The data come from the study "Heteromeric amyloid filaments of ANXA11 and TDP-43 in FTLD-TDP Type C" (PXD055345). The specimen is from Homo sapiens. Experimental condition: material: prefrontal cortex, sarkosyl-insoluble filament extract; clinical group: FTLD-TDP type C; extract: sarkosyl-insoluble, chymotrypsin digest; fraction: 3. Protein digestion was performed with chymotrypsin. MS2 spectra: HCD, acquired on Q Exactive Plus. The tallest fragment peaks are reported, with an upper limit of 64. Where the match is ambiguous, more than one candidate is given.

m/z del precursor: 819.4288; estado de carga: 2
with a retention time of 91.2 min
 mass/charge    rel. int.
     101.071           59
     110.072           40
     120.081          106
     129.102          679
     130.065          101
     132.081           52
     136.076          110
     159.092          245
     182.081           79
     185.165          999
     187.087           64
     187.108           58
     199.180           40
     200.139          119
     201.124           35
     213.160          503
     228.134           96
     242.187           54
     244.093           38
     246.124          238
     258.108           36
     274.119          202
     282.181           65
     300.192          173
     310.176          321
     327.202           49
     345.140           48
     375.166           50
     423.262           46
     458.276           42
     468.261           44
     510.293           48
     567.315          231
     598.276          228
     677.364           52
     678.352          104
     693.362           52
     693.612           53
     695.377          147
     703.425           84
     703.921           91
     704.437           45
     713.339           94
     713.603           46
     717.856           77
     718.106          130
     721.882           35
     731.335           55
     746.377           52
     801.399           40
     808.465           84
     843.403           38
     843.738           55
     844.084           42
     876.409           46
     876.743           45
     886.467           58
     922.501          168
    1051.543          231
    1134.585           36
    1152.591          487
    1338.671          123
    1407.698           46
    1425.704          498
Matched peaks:
185.165 → a2+
213.160 → b2+
1425.704 → y12+
1152.591 → y10+
310.176 → y2+
159.092 → Imm-W
246.124 → int. SW-CO
1051.543 → y9+
567.315 → y5+
274.119 → int. SW
300.192 → b3+
922.501 → y8+
695.377 → y6+
1338.671 → y11+
200.139 → int. NI-CO
136.076 → Imm-Y
678.352 → y6-NH3+
228.134 → int. NI
808.465 → y7+
182.081 → y1+
282.181 → b3-H2O+
101.071 → Imm-Q
187.108 → int. VS
242.187 → int. IK
677.364 → y6-H2O+
375.166 → int. SWT
345.140 → int. TEN
510.293 → y4+
1407.698 → y12-H2O+
423.262 → y3+
468.261 → b4-H2O+
244.093 → int. EN
1134.585 → y10-H2O+
201.124 → int. SI
Hits:
1) LVSWTENIQGSIKY | 99%
Chemical formula: C75H116N18O23
Monoisotopic mass: 1636.8461 Da
Precursor error: -1.8 ppm
Explained intensity: 69%
Backbone bonds with an ion: 12 of 13
From protein: DNA topoisomerase 1 (TOP1, P11387)
Residues: 413-426
Precursor neutral mass: 1636.843 Da